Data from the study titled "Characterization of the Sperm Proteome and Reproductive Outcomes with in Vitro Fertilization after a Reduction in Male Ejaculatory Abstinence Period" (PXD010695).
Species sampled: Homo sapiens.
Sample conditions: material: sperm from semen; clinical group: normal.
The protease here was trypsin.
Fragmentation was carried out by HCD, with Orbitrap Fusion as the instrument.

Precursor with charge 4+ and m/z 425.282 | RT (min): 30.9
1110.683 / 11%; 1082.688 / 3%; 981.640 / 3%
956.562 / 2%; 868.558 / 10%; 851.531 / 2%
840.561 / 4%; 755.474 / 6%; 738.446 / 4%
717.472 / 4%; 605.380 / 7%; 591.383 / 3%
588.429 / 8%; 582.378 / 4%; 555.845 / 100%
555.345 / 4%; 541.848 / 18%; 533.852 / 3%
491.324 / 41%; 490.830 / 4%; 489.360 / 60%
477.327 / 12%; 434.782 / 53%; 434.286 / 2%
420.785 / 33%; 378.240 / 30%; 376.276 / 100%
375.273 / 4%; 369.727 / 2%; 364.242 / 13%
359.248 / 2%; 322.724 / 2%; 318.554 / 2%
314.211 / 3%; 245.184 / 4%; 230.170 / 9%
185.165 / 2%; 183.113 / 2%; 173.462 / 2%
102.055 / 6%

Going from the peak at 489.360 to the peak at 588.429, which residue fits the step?
The gap equals 99.069 and corresponds to valine (V), which has a residue mass of 99.068.

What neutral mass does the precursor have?
The m/z less the proton mass (1.00728), all multiplied by 4, is 1697.099 Da.

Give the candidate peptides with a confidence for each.
[TMT6plex]-RLQQLIEVLK[TMT6plex], probability 99%

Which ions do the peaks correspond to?
y1+ (376.276) | y2+ (489.360) | y2++ (245.184) | y3+ (588.429) | y4+ (717.472) | b3++ (314.211) | b4+ (755.474) | b4++ (378.240) | b5+ (868.558) | b5++ (434.782) | b6+ (981.640) | b6++ (491.324) | b7+ (1110.683) | b7++ (555.845) | b8++ (605.380) | y1-NH3+ (359.248) | y8-H2O++ (591.383) | b4-NH3+ (738.446) | b4-NH3++ (369.727) | b5-NH3+ (851.531) | a5+ (840.561) | a7+ (1082.688) | imm. E (102.055) | whole tag (230.170)

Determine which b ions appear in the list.
b3, b4, b5, b6, b7 and b8.

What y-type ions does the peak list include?
y1, y2, y3 and y4.

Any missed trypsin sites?
Yes, 1; the enzyme did not cut after R1.

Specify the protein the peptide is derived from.
Acrosin (ACR, P10323), residues 387 to 396.